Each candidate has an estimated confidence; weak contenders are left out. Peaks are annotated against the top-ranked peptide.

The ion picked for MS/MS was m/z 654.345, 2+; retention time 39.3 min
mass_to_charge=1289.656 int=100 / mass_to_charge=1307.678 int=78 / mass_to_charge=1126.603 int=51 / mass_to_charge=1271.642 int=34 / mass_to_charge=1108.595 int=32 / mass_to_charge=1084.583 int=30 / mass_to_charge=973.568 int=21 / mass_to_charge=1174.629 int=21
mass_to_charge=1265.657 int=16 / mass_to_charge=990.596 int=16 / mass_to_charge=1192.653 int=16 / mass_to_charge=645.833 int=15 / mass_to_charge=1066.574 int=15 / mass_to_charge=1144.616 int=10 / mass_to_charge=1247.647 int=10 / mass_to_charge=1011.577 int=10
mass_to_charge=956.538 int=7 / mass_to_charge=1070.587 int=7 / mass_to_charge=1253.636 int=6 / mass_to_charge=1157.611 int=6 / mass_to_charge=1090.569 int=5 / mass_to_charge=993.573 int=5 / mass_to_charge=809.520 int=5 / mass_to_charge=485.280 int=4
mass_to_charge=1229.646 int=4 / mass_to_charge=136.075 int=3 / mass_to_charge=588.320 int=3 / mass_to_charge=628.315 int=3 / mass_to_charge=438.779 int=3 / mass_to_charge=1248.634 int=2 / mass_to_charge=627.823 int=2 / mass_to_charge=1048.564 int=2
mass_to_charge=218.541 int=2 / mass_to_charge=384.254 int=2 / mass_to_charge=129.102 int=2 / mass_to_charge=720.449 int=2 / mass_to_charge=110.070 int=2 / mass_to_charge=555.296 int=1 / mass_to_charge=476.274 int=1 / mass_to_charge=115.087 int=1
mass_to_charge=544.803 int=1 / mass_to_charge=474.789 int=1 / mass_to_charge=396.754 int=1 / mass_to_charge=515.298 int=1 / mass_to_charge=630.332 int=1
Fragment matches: y5 (720.449) | y6++ (438.779) | y7 (990.596) | y9 (1192.653) | b9 (1126.603) | y7-NH3 (973.568) | y8-NH3++ (544.803) | y9-H2O (1174.629) | y9-NH3++ (588.320) | b9-H2O (1108.595) | b9-NH3++ (555.296) | p-NH3++ (645.833) | p (1307.678) | imm Y (136.075)
Ranking:
* DSDNRRIIRY [near certain, 99%]
Chemical formula: C54H90N20O18
Bonds covered: 5 of 9
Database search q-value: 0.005
Order not shown by the fragments: S2-D3, R6-R9

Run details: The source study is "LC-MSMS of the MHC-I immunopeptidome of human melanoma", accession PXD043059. This sample is of Homo sapiens origin. Experimental condition: extract: MHC class I immunoprecipitated peptides. The peptides were measured without protease digestion. For these measurements the instrument was orbitrap.